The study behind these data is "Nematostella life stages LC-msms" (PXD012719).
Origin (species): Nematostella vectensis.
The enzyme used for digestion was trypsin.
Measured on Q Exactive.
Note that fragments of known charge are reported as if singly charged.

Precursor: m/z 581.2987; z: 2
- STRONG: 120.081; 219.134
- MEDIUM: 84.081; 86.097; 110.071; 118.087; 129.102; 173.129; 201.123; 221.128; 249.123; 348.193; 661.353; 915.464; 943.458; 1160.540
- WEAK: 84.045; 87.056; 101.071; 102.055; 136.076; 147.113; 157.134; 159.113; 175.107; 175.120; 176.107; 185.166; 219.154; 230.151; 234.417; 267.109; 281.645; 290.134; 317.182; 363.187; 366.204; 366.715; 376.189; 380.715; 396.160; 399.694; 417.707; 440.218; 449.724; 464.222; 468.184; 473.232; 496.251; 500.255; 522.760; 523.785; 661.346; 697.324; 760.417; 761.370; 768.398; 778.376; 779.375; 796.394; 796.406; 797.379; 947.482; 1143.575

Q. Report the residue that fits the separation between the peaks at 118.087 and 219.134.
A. The gap comes to 101.047. The residue that fits is threonine (T), residue mass 101.048.

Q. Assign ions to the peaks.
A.
118.087	y1
219.134	y2
366.204	y3
230.151	b2
496.251	b4
697.324	b6
796.394	b7
943.458	b8
522.760	b9²⁺
201.123	y2-H2O
348.193	y3-H2O
778.376	b7-H2O
779.375	b7-NH3
768.398	a7
915.464	a8
221.128	internal FT-CO
249.123	internal FT
267.109	internal HE
468.184	internal HENS
84.045	Imm-E-H2O
84.081	Imm-K-NH3
87.056	Imm-N
102.055	Imm-E
110.071	Imm-H
120.081	Imm-F

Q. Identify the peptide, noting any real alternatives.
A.
  TKHENSVFTV	secure, 99%

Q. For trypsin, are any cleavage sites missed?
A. It contains 1, located after K2.